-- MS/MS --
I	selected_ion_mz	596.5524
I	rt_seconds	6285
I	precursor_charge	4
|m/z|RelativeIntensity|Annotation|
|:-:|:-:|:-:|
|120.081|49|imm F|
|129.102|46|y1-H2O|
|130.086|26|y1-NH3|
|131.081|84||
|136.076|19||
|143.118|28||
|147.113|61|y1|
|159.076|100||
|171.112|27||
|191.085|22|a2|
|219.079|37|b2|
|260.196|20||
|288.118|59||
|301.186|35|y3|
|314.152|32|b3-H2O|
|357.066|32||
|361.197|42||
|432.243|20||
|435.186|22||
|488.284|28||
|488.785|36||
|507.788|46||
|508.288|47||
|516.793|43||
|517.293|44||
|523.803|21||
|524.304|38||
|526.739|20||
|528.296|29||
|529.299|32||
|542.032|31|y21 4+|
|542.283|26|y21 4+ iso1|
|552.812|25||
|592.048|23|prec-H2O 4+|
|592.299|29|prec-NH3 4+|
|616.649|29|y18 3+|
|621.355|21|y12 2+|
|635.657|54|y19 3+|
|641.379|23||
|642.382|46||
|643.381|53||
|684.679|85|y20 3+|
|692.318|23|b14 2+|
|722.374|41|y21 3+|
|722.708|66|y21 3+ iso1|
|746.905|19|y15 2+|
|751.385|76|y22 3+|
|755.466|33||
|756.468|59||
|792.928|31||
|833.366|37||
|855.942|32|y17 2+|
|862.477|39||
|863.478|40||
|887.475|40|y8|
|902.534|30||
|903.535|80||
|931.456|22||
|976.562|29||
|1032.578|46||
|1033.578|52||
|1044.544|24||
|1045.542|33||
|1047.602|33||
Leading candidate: MSIFGHSMGGHGALIC[+57.0215]ALKNPGK, 99%
Modified residues: carbamidomethylation on C16
Chemical formula: C103H167N31O28S3
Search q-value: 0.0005
From protein: S-formylglutathione hydrolase (ESD, P10768)
Position in protein: 143-165
Organism: Homo sapiens
Measured neutral mass: 2382.180 Da
Order not fixed by the main ion series: S7-M8, G9-H11, G12-L14, C16-N20, P21-G22

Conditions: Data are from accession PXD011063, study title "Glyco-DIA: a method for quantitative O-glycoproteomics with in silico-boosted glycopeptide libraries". The sample was sourced from Homo sapiens. The enzyme used for digestion was trypsin. MS/MS on Orbitrap Fusion, fragmentation by HCD.